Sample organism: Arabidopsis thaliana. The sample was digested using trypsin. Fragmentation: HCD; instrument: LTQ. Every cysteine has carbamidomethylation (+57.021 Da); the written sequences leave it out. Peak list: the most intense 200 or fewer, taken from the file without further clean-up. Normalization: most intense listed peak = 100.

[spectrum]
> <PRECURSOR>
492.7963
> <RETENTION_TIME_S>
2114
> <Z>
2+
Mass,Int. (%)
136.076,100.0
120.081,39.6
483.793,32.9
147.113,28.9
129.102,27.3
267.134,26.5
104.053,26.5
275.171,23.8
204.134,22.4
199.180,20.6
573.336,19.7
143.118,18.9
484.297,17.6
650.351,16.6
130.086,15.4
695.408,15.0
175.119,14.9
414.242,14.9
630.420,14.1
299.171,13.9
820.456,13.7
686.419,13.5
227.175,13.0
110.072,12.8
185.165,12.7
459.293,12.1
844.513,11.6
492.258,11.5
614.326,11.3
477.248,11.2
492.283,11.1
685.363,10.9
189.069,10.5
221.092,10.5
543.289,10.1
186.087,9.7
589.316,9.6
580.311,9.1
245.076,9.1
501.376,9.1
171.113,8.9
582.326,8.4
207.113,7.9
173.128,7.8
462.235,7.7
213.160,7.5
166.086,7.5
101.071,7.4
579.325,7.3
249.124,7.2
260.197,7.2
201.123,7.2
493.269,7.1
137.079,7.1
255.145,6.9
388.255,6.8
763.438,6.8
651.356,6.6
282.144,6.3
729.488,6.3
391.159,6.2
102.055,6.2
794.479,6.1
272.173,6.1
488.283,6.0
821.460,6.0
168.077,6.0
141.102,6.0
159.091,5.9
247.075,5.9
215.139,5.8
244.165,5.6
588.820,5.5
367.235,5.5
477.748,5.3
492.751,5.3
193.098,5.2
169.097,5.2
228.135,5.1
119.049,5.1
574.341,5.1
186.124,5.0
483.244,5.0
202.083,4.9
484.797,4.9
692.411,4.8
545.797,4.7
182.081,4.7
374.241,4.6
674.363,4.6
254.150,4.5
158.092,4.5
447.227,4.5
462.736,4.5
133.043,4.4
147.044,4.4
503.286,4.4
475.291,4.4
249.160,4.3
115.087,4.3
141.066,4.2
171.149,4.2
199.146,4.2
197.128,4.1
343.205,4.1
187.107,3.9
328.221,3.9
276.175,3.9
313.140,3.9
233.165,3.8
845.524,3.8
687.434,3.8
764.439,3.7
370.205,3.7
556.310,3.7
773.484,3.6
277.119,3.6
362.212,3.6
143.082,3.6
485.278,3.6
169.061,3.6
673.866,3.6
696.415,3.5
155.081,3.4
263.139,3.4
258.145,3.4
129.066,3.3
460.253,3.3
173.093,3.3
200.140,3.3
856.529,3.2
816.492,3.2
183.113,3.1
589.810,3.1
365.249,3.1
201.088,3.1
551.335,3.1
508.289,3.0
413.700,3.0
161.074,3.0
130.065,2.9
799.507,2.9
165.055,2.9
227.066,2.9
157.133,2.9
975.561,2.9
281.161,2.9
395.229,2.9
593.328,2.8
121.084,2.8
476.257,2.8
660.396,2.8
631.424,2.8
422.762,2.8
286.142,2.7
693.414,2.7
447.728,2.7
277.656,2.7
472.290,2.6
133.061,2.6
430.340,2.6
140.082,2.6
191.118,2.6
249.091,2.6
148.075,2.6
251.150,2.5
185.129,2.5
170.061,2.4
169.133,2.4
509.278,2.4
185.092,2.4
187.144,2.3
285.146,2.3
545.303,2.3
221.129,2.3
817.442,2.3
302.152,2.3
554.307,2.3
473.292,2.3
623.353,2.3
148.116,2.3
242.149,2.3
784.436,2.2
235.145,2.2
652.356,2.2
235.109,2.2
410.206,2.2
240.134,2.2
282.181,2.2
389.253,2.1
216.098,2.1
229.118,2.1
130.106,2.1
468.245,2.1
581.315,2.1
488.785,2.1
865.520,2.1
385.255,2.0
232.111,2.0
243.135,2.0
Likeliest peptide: QGLLNALAGK, near certain, 99%
Theoretical neutral mass: 983.5764 Da
Precursor error: +1.7 ppm
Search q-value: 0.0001
Precursor neutral mass: 983.578 Da
Peak assignments:
* 101.071 = a(1)
* 129.102 = y(1)-H2O
* 130.086 = y(1)-NH3
* 130.106 = y(1)-H2O 13C
* 147.113 = y(1)
* 148.116 = y(1) 13C
* 158.092 = a(2)
* 168.077 = b(2)-H2O
* 169.061 = b(2)-NH3
* 186.087 = b(2)
* 187.107 = y(2)-NH3
* 204.134 = y(2)
* 242.149 = internal LAG
* 258.145 = y(3)-NH3
* 275.171 = y(3)
* 276.175 = y(3) 13C
* 281.161 = b(3)-H2O
* 282.144 = b(3)-NH3
* 299.171 = b(3)
* 388.255 = y(4)
* 395.229 = b(4)-NH3
* 459.293 = y(5)
* 483.793 = prec-H2O^2
* 484.297 = prec-H2O^2 13C
* 484.797 = prec-H2O^2 13C2
* 508.289 = b(5)-H2O
* 556.310 = y(6)-NH3
* 573.336 = y(6)
* 574.341 = y(6) 13C
* 579.325 = b(6)-H2O
* 580.311 = b(6)-NH3
* 581.315 = b(6)-NH3 13C
* 686.419 = y(7)
* 692.411 = b(7)-H2O
* 693.414 = b(7)-H2O 13C
* 799.507 = y(8)
* 856.529 = y(9)
Likely interfering peptide: KGLDPALVAAEAAPR [z=3] - y(1) 175.119, b(2) 186.124, y(2) 272.173, y(4) 414.242, y(5) 543.289, b(6) 582.326, y(6) 614.326, y(7) 685.363, b(7) 695.408, y(8) 784.436, b(8) 794.479